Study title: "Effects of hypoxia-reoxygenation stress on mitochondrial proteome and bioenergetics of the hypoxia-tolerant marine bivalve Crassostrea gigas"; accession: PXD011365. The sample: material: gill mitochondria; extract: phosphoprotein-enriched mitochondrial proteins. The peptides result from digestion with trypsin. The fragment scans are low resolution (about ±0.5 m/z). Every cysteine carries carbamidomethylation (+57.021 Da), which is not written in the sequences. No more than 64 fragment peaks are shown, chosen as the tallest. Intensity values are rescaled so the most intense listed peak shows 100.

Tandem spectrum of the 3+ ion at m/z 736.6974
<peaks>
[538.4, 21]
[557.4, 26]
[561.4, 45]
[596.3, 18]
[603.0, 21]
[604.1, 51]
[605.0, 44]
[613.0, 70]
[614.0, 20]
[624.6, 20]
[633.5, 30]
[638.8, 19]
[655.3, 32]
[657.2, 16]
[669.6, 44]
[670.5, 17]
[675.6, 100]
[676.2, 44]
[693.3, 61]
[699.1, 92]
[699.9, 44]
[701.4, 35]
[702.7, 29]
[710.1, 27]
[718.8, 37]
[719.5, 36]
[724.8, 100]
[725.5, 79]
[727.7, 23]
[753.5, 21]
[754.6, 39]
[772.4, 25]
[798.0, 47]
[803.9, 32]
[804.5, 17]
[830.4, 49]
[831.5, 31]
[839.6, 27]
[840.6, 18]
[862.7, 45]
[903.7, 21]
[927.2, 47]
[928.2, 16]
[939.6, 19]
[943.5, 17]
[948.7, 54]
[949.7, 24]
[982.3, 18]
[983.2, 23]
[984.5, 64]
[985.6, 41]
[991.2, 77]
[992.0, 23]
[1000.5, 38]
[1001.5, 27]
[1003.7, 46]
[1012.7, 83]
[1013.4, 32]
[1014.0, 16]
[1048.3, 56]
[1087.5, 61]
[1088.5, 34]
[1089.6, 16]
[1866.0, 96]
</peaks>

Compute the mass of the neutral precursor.
Result 2207.070 Da; calc: (m/z − 1.00728) × 3.

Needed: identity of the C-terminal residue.
Arginine, written R.

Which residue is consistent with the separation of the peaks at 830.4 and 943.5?
The match is leucine or isoleucine (L/I): gap 113.1, residue mass 113.1.

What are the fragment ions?
y18^3+ at 675.6, y19^3+ at 699.1, y18^2+ at 1012.7, y10^2+ at 613.0, b10 or y17^2+ at 984.5, y9 at 1087.5, y19^2+ at 1048.3, y16^2+ at 948.7, y6 at 830.4, b11^2+ at 561.4, b15^2+ at 754.6, y8 at 1000.5, y12^2+ at 718.8, y5 at 701.4, y9 isotope at 1088.5, y6 isotope at 831.5, b13^2+ at 633.5, y8 isotope at 1001.5, b8 at 772.4, y4 at 538.4, y16-H2O^2+ at 939.6, b12-NH3^2+ or b12-H2O^2+ at 596.3, y8-H2O at 982.3, y7 at 943.5, b7 at 657.2

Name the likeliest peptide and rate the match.
IAGASEKDIVHSGLEYTMMR
P(correct): 99%

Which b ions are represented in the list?
b7, b8, b11, b13 and b15.

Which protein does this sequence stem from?
glutamate dehydrogenase [NAD(P)(+)] (CGI_10017227, K1QRQ2), residues 481 to 500; the same sequence is also encoded elsewhere (other genes: 6).

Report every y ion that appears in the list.
y4, y5, y6, y7, y8, y9, y10, y12, y16, y18 and y19.